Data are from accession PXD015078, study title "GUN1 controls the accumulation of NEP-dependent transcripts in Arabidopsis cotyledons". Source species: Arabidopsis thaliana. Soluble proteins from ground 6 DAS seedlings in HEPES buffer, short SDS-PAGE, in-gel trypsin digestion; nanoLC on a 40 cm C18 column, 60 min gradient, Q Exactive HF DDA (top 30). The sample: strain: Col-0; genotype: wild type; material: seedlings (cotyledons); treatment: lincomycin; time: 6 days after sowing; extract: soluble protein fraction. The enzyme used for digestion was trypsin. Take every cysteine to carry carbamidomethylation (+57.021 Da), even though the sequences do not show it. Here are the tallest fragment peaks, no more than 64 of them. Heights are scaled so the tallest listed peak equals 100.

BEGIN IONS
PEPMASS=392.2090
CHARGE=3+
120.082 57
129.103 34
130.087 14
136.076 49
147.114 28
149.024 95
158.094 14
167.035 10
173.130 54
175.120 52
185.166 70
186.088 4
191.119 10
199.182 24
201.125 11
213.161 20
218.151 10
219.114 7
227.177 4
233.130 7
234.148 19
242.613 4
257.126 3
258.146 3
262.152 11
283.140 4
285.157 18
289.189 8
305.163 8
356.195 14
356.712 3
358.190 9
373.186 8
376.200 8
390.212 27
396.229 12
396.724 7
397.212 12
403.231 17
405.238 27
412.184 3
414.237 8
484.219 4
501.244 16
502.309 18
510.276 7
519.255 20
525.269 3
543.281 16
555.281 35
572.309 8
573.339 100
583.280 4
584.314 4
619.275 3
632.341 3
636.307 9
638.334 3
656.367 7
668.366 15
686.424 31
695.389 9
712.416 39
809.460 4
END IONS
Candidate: DGKLELEQSR
Probability: 99%
Modifications: none
Formula: C48H83N15O19
Matched intensity: 18%
Bond coverage: 6 of 9
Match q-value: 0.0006
Measured neutral mass: 1173.605 Da
Peaks accounted for: y1-NH3 = 158.094 | y1 = 175.120 | y2 = 262.152 | b3-H2O = 283.140 | y3-NH3 = 373.186 | y3 = 390.212 | b4-H2O = 396.229 | b4-NH3 = 397.212 | b4 = 414.237 | y4-H2O = 501.244 | y4 = 519.255 | b5-H2O = 525.269 | b5 = 543.281 | y5 = 632.341 | b6 = 656.367